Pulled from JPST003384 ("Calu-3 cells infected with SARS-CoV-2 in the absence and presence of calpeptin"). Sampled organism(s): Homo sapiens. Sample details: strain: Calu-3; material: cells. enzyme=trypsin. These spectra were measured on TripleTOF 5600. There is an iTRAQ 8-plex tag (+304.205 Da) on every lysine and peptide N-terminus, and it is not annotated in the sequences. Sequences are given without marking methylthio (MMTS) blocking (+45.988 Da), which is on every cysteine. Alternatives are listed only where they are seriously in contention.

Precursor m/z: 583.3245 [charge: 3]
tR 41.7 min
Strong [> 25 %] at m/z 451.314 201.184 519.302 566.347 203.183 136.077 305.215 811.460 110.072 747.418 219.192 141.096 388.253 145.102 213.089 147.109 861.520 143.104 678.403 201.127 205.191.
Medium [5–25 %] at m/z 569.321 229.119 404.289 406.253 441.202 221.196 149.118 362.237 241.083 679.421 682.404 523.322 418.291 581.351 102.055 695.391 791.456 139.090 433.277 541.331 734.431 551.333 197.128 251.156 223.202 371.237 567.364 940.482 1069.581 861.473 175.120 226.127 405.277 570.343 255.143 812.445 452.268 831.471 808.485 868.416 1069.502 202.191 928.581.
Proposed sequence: TYLEEELDK
Probability correct: 99%
Competing matches: none found
Modifications: only the fixed ones; Elemental formula: C64[13C]14H126N16[15N]2O26; Calculated monoisotopic mass: 1746.9501 Da; Precursor error: +0.9 ppm; Share of listed intensity explained: 26%; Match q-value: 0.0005; Protein: Kynureninase (KYNU, Q16719); Taxon: Homo sapiens; Order not shown by the fragments: none
What each peak is:
| m/z | ion |
|---|---|
| 102.055 | immonium E |
| 136.077 | immonium Y |
| 406.253 | b(1) |
| 451.314 | y(1) |
| 541.331 | a(2) |
| 566.347 | y(2) |
| 569.321 | b(2) |
| 679.421 | y(3) |
| 682.404 | b(3) |
| 791.456 | y(4)-NH3 |
| 808.485 | y(4) |
| 811.460 | b(4) |
| 940.482 | b(5) |